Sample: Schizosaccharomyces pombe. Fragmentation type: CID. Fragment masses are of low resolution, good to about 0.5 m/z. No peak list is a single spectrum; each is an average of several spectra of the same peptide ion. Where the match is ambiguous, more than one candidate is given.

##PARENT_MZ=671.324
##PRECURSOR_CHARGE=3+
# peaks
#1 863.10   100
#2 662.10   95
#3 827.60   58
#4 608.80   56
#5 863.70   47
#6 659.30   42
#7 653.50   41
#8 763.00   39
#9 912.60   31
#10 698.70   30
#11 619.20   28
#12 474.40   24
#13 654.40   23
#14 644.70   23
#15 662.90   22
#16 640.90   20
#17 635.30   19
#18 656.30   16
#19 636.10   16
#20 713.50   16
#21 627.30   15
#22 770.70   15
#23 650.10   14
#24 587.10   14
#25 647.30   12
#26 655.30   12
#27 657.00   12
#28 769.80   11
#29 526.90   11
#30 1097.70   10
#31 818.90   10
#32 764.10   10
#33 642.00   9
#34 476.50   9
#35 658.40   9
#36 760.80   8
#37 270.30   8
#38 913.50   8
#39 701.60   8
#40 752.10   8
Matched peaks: 474.40 = y4 | 476.50 = y8²⁺ | 526.90 = y9²⁺ | 587.10 = y5 | 608.80 = y16³⁺ | 640.90 = y11²⁺ | 647.30 = b12-H2O²⁺ | 656.30 = b12²⁺ | 698.70 = y12²⁺ | 701.60 = y6 | 713.50 = b13²⁺ | 763.00 = y13²⁺ | 769.80 = b14²⁺ | 827.60 = y14²⁺ | 863.10 = y15²⁺ | 912.60 = y16²⁺
What it could be:
1. STVAEEDDITHLNISPDR, probability 0.99
Molecular formula: C83H134N24O34 | Calculated mass: 2010.9494 Da | Intensity explained: 47% | Bond coverage: 11 of 17 | From protein: CUE domain-containing protein 3 (cue3, O74485) | Location: 367-384 | Taxon: Schizosaccharomyces pombe